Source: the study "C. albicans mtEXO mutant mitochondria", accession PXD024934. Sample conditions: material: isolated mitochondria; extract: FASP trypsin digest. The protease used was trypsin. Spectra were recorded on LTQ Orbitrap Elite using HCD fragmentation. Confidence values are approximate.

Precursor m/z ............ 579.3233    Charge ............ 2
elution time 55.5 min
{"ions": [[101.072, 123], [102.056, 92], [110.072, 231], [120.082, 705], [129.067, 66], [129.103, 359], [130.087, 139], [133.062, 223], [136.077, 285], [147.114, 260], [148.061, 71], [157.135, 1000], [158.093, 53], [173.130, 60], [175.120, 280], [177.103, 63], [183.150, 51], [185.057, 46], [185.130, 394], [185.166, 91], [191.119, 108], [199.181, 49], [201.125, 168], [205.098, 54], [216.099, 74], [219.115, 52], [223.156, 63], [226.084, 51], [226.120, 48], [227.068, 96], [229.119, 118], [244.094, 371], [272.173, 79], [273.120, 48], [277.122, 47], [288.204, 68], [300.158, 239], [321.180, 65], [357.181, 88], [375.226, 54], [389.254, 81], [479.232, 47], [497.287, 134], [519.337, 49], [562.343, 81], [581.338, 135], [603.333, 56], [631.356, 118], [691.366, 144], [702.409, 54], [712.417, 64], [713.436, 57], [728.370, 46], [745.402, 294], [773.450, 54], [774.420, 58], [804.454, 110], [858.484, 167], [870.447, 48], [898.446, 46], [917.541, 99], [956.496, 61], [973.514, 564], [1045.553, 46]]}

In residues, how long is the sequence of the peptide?
The peptide has 10 residues.

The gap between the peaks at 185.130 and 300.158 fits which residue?
For a gap of 115.028, the match is aspartate (D), with residue mass 115.027.

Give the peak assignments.
a2 (157.135); y8 (973.514); b2 (185.130); y6 (745.402); y1 (175.120); b3 (300.158); y7 (858.484); immonium Q (101.072); y5 (631.356); y3 (389.254); y2 (288.204); y1-NH3 (158.093); y6-NH3 (728.370)

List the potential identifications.
AIDLNNQTLR
ID confidence: very strong
Not ruled out: nothing close

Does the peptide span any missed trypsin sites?
No missed sites.

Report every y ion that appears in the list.
y1, y2, y3, y5, y6, y7 and y8.

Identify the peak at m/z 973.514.
The ion observed at m/z 973.514 is y8. It represents the last 8 residues (DLNNQTLR), charge 1+.